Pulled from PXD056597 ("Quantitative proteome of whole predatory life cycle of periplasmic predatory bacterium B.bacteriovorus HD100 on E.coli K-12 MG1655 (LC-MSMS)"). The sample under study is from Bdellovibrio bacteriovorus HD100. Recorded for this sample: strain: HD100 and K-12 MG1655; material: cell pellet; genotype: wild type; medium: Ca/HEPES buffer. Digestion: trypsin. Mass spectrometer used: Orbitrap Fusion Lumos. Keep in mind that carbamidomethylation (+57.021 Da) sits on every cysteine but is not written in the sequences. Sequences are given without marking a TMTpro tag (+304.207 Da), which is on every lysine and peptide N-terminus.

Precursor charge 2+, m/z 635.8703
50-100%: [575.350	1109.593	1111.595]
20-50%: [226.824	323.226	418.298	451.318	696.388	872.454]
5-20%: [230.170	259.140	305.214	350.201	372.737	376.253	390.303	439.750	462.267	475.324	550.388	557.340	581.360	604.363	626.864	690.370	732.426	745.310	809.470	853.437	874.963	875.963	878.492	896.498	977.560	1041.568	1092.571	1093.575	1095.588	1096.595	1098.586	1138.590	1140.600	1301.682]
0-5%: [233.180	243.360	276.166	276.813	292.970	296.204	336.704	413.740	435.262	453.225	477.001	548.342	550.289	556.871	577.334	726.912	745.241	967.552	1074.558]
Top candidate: IYDLSVTR
How sure: high
Competing matches: none
PTMs: only the fixed ones
Molecular formula: C51[13C]7H96N12[15N]2O17
Calculated mass: 1269.7253 Da
Precursor mass error: +0.6 ppm
Matched intensity: 37%
Backbone bonds with an ion: 6 of 7
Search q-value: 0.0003
Source protein: TPR-domain containing protein (Bd0126, Q6MRG0)
Precursor neutral mass: 1269.726 Da
Order taken from the database: T7-R8
Fragment matches: 575.350 (y(5)); 696.388 (b(3)); 418.298 (b(1)); 896.498 (b(5)); 853.437 (y(7)); 305.214 (cleaved tag); 809.470 (b(4)); 626.864 (precursor-18^2); 390.303 (a(1)); 878.492 (b(5)-18); 259.140 (y(2)-17); 581.360 (b(2)); 977.560 (b(6)-18); 462.267 (y(4)); 690.370 (y(6)); 557.340 (y(5)-18); 276.166 (y(2))